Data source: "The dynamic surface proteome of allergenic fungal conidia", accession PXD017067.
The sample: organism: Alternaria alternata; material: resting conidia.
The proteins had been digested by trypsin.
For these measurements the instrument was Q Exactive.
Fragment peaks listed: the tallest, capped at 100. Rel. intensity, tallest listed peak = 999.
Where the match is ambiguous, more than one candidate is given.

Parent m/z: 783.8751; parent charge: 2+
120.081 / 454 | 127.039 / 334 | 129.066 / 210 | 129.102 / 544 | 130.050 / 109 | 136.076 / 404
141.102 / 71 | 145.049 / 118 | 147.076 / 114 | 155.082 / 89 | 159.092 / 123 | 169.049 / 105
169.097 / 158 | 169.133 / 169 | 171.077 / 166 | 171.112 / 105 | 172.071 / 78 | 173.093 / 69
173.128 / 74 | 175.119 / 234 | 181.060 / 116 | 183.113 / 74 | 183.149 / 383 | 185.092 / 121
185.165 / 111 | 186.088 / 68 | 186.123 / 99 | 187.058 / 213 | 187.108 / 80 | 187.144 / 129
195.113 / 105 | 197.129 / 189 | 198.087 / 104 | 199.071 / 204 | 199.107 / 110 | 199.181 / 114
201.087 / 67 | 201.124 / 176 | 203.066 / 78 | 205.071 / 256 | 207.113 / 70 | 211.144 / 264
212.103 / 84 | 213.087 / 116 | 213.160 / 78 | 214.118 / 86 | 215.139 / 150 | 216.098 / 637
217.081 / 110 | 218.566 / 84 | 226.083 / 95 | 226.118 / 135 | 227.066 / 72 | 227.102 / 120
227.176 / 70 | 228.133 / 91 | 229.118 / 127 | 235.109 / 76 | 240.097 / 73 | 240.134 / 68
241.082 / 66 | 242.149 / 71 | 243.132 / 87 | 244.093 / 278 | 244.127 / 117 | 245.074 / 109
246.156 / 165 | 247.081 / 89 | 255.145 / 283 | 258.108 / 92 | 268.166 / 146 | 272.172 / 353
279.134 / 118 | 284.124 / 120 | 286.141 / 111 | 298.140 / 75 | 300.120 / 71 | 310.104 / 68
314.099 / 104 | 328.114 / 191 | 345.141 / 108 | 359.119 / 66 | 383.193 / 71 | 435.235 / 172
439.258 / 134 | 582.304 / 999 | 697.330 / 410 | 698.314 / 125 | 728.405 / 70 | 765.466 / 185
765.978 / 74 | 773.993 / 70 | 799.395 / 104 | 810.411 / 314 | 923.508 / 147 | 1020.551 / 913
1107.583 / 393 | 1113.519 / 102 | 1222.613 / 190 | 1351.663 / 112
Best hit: TNEDSPIIDFYPR (99%)
Explained intensity: 41%
From protein: 5'-3' exoribonuclease 1 (AA0117_g2795, A0A4Q4NPD8)
Residues: 613-625
Neutral mass: 1565.736 Da
Stretches of unproven order: T1-N2, P6-I7
Peak assignments:
y1: 175.119
y2: 272.172
y3: 435.235
y4: 582.304
y5: 697.330
y6: 810.411
y8: 1020.551
y9: 1107.583
y10: 1222.613
y11: 1351.663
b2: 216.098
b3: 345.141
y2-NH3: 255.145
b2-H2O: 198.087
b2-NH3: 199.071
b3-NH3: 328.114
internal DSP: 300.120
internal NED: 359.119
internal PIID: 439.258
imm(F): 120.081
imm(Y): 136.076